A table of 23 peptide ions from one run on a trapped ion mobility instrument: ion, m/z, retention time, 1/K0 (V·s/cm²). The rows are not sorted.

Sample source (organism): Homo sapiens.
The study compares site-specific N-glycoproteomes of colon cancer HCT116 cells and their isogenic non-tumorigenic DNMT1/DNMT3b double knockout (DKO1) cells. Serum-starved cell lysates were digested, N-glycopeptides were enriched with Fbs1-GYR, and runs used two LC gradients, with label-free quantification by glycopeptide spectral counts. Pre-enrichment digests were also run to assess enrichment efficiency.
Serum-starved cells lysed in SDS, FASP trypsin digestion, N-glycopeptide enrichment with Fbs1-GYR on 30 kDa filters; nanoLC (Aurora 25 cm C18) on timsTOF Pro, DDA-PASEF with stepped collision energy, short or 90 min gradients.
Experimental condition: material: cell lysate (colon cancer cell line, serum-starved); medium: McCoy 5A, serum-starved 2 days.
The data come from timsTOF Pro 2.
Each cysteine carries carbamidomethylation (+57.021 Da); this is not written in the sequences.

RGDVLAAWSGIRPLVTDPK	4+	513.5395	36.2	0.838
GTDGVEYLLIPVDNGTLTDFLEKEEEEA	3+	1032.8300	51.7	1.072
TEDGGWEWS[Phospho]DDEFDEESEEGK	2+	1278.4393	39.9	1.250
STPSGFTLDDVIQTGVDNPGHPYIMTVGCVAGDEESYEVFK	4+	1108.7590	49.3	1.249
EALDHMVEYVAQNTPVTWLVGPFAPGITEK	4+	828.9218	51.6	1.035
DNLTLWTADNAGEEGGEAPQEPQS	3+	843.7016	39.3	0.898
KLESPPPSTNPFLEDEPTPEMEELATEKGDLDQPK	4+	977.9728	38.4	1.108
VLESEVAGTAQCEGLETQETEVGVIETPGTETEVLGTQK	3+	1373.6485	41.2	1.198
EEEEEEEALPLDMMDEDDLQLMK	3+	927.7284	49.4	1.004
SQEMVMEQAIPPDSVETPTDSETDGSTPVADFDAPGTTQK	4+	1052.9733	40.7	1.100
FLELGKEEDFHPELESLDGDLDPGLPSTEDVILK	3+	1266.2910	48.7	1.220
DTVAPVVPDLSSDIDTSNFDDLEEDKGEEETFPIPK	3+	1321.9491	48.8	1.199
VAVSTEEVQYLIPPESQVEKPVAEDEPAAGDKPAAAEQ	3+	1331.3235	38.0	1.166
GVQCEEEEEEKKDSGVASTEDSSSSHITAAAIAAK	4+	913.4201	20.3	1.070
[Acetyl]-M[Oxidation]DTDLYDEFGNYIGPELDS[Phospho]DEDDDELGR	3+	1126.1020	51.8	1.072
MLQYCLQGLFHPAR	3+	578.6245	37.3	0.849
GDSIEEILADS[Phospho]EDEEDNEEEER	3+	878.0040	38.1	1.046
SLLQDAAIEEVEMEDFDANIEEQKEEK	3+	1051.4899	46.2	1.077
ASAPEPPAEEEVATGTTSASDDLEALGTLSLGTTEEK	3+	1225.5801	47.1	1.325
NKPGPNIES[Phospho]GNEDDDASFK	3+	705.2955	19.5	0.841
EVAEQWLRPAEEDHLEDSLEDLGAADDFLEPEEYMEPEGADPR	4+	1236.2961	49.5	1.034
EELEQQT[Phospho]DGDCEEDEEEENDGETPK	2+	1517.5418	20.2	1.345
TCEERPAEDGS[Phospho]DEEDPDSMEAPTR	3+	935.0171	19.3	0.940